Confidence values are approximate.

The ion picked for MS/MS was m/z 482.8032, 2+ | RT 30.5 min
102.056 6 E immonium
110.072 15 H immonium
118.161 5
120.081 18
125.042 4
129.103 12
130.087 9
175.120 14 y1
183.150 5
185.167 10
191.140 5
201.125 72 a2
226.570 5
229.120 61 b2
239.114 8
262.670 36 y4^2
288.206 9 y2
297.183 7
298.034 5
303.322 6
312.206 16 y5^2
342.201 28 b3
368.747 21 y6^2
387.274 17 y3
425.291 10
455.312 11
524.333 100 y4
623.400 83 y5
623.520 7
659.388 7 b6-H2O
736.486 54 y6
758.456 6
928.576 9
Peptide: VELVHVLR
Probability: 99%
Other contenders: n/a
PTMs: none; Matched intensity: 79%; Source protein: Putative sporulation protein YtxC (SAMN02745219_01394, A0A1M6F7M5); Location: 197-204; Order taken from the database: V1-E2

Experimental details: Derived from Desulfofundulus sp. TPOSR. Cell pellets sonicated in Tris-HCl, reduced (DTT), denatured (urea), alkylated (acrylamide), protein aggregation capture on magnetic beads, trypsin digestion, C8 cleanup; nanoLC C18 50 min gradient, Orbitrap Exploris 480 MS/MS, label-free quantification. Sample conditions: strain: TPOSR (DSM 110707); genome: GCF_011393055.1; material: cells; treatment: lactate (20 mM) as electron donor; time: mid-exponential phase. The peptides result from digestion with trypsin. Instrument: Orbitrap Exploris 480; fragmentation: HCD.